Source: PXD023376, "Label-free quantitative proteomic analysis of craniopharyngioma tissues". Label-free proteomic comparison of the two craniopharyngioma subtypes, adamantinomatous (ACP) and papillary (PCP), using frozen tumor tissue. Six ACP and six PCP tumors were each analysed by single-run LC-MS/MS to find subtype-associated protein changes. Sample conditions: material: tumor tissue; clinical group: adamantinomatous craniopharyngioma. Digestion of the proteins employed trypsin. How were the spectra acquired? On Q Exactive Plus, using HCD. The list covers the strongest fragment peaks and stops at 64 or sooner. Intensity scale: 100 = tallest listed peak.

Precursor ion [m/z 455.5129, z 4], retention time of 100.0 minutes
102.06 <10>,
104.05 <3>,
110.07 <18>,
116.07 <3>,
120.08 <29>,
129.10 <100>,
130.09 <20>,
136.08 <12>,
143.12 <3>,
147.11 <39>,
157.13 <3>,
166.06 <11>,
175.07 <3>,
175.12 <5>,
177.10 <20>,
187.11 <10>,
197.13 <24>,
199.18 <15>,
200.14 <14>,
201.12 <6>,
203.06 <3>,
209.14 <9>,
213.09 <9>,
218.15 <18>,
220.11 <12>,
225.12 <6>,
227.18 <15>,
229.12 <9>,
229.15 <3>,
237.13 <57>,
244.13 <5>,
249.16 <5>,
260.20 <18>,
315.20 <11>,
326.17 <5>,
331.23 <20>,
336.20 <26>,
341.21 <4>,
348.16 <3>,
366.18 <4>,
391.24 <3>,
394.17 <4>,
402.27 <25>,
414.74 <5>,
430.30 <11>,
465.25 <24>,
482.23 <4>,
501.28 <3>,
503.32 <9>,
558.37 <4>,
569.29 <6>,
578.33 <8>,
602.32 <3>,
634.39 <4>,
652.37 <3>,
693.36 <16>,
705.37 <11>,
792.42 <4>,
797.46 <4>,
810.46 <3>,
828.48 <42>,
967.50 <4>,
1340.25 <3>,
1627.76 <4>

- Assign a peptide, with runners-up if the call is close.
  {"VHVELDVAKPDLTAALK": "almost certain"}

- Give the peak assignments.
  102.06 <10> [immonium E],
104.05 <3> [?],
110.07 <18> [immonium H],
116.07 <3> [?],
120.08 <29> [?],
129.10 <100> [y1-H2O],
130.09 <20> [y1-NH3],
136.08 <12> [?],
143.12 <3> [?],
147.11 <39> [y1],
157.13 <3> [?],
166.06 <11> [?],
175.07 <3> [?],
175.12 <5> [?],
177.10 <20> [?],
187.11 <10> [?],
197.13 <24> [?],
199.18 <15> [?],
200.14 <14> [int(AK)],
201.12 <6> [int(VE-CO)],
203.06 <3> [?],
209.14 <9> [a2],
213.09 <9> [int(PD)],
218.15 <18> [?],
220.11 <12> [?],
225.12 <6> [?],
227.18 <15> [?],
229.12 <9> [int(VE)],
229.15 <3> [?],
237.13 <57> [b2],
244.13 <5> [int(TAA)],
249.16 <5> [?],
260.20 <18> [y2],
315.20 <11> [?],
326.17 <5> [int(PDL)],
331.23 <20> [y3],
336.20 <26> [b3],
341.21 <4> [?],
348.16 <3> [int(HVE-H2O)],
366.18 <4> [int(HVE)],
391.24 <3> [?],
394.17 <4> [?],
402.27 <25> [y4],
414.74 <5> [y8 2+],
430.30 <11> [?],
465.25 <24> [b4],
482.23 <4> [?],
501.28 <3> [?],
503.32 <9> [y5],
558.37 <4> [?],
569.29 <6> [int(PDLTAA)],
578.33 <8> [b5],
602.32 <3> [b11 2+],
634.39 <4> [?],
652.37 <3> [?],
693.36 <16> [b6],
705.37 <11> [?],
792.42 <4> [b7],
797.46 <4> [?],
810.46 <3> [y8-H2O],
828.48 <42> [y8],
967.50 <4> [?],
1340.25 <3> [?],
1627.76 <4> [?]

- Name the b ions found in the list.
  b2, b3, b4, b5, b6, b7 and b11.

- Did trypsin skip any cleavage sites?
  Missed sites: 0.

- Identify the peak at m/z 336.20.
  The signal at m/z 336.20 is annotated b3: the first 3 residues (VHV), charge 1+.

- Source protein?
  Glial fibrillary acidic protein (GFAP, P14136), residues 220 to 236.